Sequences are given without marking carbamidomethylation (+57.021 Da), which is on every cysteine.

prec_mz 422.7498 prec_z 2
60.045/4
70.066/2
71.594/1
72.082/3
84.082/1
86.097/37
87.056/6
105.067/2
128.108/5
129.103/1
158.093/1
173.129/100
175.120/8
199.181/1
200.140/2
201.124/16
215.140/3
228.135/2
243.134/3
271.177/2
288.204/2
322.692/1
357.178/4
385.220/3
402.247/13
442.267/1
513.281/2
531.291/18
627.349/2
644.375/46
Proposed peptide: SILENLR, probability 0.98
Modifications: none; Molecular formula: C36H65N11O12; Theoretical neutral mass: 843.4814 Da; Error: +4.3 ppm; Bonds covered: 5 of 6; Precursor neutral mass: 843.485 Da; Residues the ladder does not order: S1-I2
Assignments: {"y1 +R": 175.120, "y2 +L": 288.204, "y3 +N": 402.247, "y4 +E": 531.291, "y5 +L": 644.375, "y5 2+": 322.692, "b2 +SI": 201.124, "y1-NH3": 158.093, "y2-NH3": 271.177, "y3-NH3": 385.220, "y4-H2O": 513.281, "y5-NH3": 627.349, "a1": 60.045, "a2": 173.129, "internal-NL-CO": 200.140, "internal-LE-CO": 215.140, "internal-NL": 228.135, "internal-LE": 243.134, "internal-LEN": 357.178, "L/I immonium": 86.097, "N immonium": 87.056}

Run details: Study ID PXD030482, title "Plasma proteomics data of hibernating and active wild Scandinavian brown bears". Taxon: Ursus arctos arctos. Plasma proteomics of wild subadult Scandinavian brown bears sampled during hibernation (winter) and in the active state (summer). Paired winter and summer samples from the same bears allow identification of proteins linked to hibernation physiology. Conditions of this sample: material: blood plasma (EDTA); extract: 50K MWCO filter permeate. The sample was digested using trypsin. Mass spectrometer Q Exactive HF, fragmentation HCD.